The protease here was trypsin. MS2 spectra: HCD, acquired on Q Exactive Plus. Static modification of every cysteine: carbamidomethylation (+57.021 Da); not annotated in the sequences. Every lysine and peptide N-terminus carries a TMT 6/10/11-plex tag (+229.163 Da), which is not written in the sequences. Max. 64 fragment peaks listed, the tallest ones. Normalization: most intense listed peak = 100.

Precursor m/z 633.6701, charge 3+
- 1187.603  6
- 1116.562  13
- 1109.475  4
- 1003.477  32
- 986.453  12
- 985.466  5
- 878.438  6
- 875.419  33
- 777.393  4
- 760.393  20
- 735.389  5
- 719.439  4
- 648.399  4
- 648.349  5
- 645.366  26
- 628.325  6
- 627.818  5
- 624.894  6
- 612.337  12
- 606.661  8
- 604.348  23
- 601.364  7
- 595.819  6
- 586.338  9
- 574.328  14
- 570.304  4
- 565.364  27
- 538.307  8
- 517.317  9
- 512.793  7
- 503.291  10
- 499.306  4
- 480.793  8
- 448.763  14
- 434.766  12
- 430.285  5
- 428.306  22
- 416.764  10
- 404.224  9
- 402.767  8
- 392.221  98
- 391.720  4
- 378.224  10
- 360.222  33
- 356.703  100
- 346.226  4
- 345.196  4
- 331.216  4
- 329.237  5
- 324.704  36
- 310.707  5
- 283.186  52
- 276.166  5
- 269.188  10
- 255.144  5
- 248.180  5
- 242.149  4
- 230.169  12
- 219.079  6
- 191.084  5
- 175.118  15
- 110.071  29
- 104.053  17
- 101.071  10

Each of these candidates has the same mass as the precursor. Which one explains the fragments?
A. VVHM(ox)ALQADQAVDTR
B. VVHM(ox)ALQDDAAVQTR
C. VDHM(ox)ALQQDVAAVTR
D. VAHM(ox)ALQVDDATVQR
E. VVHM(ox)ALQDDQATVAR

Result: B, VVHM(ox)ALQDDAAVQTR. Matches (b and y ions) = 14 for A, 21 for B, 4 for C, 4 for D and 18 for E.

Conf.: almost certain
Labelled peaks: 175.118 y1; 276.166 y2; 404.224 y3; 503.291 y4; 574.328 y5; 645.366 y6; 760.393 y7; 875.419 y8; 1003.477 y9; 1116.562 y10; 1187.603 y11; 329.237 b1; 428.306 b2; 565.364 b3; 283.186 b3 2+; 356.703 b4 2+; 392.221 b5 2+; 448.763 b6 2+; 512.793 b7 2+; 570.304 b8 2+; 627.818 b9 2+; 985.466 y9-H2O; 986.453 y9-NH3; 648.399 b4-CH4SO; 719.439 b5-CH4SO; 612.337 p-CH4SO 3+; 191.084 internal M(ox)A-CO; 219.079 internal M(ox)A; 242.149 internal LQ; 101.071 immonium Q; 104.053 immonium M; 110.071 immonium H; 230.169 whole tag; 628.325 b9 2+ M+1
Probable co-eluting peptide: TVSSMQEAQDHIAEHGSNHTEVICTR (5+, m/z 634.10): 430.285 b2; 517.317 b3; 604.348 b4; 648.349 y5; 735.389 b5; 777.393 y6; 878.438 y7